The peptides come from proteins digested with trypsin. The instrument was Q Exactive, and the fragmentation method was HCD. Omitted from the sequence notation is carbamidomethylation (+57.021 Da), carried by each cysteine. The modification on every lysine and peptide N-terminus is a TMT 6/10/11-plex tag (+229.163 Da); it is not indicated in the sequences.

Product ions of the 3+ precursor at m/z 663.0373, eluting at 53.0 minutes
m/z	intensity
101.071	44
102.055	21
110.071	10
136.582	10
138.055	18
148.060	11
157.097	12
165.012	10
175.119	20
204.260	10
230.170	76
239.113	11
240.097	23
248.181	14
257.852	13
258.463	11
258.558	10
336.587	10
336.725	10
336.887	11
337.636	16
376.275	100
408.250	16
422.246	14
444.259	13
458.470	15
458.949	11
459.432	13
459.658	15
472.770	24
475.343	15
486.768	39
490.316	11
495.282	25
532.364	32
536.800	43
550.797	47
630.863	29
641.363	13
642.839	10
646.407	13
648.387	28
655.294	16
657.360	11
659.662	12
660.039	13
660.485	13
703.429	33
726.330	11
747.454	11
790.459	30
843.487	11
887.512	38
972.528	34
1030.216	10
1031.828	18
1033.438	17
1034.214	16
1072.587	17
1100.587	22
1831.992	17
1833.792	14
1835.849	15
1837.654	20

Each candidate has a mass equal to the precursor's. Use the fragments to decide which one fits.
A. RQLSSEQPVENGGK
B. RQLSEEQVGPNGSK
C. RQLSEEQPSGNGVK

RQLSEEQPSGNGVK, choice C. For the b and y ions, the match counts are 2 for A, 9 for B and 15 for C.

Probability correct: 0.99
Peak identities:
- 101.071: immonium Q
- 102.055: immonium E
- 230.170: tag ion
- 376.275: y1+
- 422.246: b5++
- 444.259: y7++
- 475.343: y2+
- 486.768: b6++
- 532.364: y3+
- 550.797: b7++
- 642.839: b9++
- 646.407: y4+
- 657.360: precursor-NH3+++
- 703.429: y5+
- 790.459: y6+
- 843.487: b5+
- 887.512: y7+
- 972.528: b6+
- 1072.587: a7+
- 1100.587: b7+
Probably mixed in: M(ox)YDAQQQQVGTNK/3 at m/z 662.34, with y2+ 490.316, y4+ 648.387, b3+ 655.294, b4+ 726.330, y5+ 747.454